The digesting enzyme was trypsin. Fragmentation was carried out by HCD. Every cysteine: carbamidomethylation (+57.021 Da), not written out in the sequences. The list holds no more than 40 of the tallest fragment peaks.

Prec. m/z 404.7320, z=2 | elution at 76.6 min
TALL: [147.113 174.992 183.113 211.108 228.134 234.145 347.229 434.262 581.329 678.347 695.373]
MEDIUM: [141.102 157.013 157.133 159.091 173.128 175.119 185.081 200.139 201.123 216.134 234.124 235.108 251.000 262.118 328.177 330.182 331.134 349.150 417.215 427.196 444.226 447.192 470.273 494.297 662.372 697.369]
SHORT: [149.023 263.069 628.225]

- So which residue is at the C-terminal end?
  Lysine (K).

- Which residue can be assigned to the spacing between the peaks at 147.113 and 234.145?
  gap=87.032; residue=serine (S); residue mass=87.032

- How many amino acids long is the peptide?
  Number of residues: 7.

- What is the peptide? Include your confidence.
  LNFSISK
Conf.: 0.99
Runners-up: none close

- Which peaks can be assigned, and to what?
  147.113 -> y1+; 173.128 -> int(SI-CO); 183.113 -> int(SI-H2O); 200.139 -> a2+; 201.123 -> int(SI); 211.108 -> b2-NH3+; 216.134 -> y2-H2O+; 228.134 -> b2+; 234.124 -> int(NF-CO); 234.145 -> y2+; 235.108 -> int(FS); 262.118 -> int(NF); 347.229 -> y3+; 349.150 -> int(NFS); 434.262 -> y4+; 444.226 -> b4-H2O+; 581.329 -> y5+; 678.347 -> y6-NH3+; 695.373 -> y6+

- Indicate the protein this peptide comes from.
  MFS transporter (B9G79_13495, A0A1Z3NAL8, Bdellovibrio bacteriovorus), residues 20 to 26; number of other genes with the same peptide: 2.

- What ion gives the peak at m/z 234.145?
  What appears at m/z 234.145 is y2+, namely the last 2 residues (SK), charge 1+.

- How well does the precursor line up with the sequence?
  Expected m/z 404.7318; deviation +0.5 ppm.

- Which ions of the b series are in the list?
  b2.